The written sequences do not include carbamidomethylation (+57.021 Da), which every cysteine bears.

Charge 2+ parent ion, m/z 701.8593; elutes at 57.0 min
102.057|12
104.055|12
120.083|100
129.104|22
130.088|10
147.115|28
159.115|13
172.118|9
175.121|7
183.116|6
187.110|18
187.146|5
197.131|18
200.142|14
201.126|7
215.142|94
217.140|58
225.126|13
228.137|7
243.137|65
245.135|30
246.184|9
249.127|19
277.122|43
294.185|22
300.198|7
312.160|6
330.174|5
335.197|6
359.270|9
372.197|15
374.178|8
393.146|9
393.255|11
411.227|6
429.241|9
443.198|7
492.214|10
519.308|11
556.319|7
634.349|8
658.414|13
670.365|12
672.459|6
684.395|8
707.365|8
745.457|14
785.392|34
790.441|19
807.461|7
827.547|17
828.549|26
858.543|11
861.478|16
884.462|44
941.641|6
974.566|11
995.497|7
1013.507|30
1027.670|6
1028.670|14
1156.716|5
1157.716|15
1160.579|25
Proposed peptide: ELFEVDNYVFK
Assignment confidence: 0.99
Alternative assignments: none found
Calculated monoisotopic mass: 1401.6816 Da; Cleavages seen: 9 of 10; Protein's organism: Carnobacterium divergens; Neutral mass: 1401.704 Da; Residues the ladder does not order: E1-L2
Fragment annotation: {"a1+": 102.057, "immonium F": 120.083, "y1-H2O+": 129.104, "y1-NH3+": 130.088, "y1+": 147.115, "a2+": 215.142, "b2-H2O+": 225.126, "b2+": 243.137, "internal FE-CO": 249.127, "internal FE": 277.122, "y2+": 294.185, "b3-H2O+": 372.197, "internal DNY": 393.146, "y3+": 393.255, "internal VDNY": 492.214, "y4+": 556.319, "y5+": 670.365, "y6+": 785.392, "y7+": 884.462, "y8-H2O+": 995.497, "y8+": 1013.507, "y9+": 1160.579}

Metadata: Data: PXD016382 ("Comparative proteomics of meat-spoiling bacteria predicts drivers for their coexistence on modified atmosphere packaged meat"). Sample conditions: material: bacterial cells; medium: meat simulation medium; time: exponential growth phase. Cleaved with trypsin. The fragmentation method was HCD, and the measurements were made on Q Exactive HF-X.